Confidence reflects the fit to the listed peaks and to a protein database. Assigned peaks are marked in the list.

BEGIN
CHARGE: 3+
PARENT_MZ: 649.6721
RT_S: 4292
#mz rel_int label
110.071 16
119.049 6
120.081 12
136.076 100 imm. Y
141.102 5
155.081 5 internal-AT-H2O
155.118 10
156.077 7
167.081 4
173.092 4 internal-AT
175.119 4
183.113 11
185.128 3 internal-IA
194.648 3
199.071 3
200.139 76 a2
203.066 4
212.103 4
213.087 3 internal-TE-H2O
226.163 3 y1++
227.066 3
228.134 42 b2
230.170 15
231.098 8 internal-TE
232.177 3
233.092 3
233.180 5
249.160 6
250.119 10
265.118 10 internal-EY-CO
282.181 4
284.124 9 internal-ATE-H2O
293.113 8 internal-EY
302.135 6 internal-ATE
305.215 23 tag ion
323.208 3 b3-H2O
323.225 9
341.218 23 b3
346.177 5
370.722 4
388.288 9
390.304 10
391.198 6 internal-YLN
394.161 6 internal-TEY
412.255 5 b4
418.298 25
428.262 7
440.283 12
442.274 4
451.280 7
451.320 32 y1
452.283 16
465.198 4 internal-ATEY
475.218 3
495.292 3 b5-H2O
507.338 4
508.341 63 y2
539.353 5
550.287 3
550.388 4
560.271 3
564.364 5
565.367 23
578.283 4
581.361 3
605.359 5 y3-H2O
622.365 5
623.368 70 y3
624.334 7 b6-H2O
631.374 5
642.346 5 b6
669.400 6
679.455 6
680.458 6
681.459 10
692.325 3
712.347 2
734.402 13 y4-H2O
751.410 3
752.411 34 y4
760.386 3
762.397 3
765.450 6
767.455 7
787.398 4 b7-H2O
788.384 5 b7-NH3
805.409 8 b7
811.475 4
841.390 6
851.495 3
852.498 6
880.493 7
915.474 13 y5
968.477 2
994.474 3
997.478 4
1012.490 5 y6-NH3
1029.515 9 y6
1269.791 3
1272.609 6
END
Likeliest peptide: NLIATEYLNYEDGK[TMTpro] 0.99
Modified residues: a TMTpro tag on K14 | Calculated monoisotopic mass: 1945.9958 Da | Error: -0.7 ppm | Bond coverage: 11 of 13 | Observed mass: 1945.994 Da | Order not fixed by the main ion series: N1-L2, T5-E6

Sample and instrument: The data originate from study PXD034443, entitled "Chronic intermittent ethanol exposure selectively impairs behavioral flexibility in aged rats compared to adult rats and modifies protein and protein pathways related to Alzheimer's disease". The sample was obtained from Rattus norvegicus. Sample details: material: hippocampus; time: young adult (8 weeks old at start); tmt mix: ethanol gavage and water gavage rats; fraction: 15. Digestion: trypsin. Acquisition instrument: Q Exactive HF.